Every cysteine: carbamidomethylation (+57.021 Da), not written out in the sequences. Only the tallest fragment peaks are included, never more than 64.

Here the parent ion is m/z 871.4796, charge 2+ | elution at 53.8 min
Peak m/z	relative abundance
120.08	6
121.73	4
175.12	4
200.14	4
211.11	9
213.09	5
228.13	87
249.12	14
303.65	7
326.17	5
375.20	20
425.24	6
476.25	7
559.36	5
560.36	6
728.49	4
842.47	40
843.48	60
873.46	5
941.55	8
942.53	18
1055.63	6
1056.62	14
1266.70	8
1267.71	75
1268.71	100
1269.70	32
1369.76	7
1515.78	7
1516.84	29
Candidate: VQFTPDLVPADILGTR
Assignment confidence: strong
Not ruled out: none in contention
Modifications: none; Calculated mass: 1740.9410 Da; Explained intensity: 35%; Protein match: MoxR-like ATPase (RAM_25205, A0A9R0NZL5); Position in protein: 84-99; Organism: Amycolatopsis mediterranei; Neutral mass: 1740.945 Da; Stretches of unproven order: V1-Q2, P5-L7, P9-D11, I12-T15
Interpreted peaks: 175.12 -> y(1) | 559.36 -> y(5) | 842.47 -> y(8) | 941.55 -> y(9) | 1266.70 -> y(12) | 228.13 -> b(2) | 375.20 -> b(3) | 476.25 -> b(4) | 211.11 -> b(2)-NH3 | 200.14 -> a(2) | 326.17 -> internal PDL | 425.24 -> internal PDLV | 120.08 -> immonium F

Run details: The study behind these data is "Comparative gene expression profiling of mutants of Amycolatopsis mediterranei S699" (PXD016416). In terms of species, the sample is from Amycolatopsis mediterranei S699. Sample details: material: cells. Proteins were proteolysed with trypsin. Acquired on Q Exactive.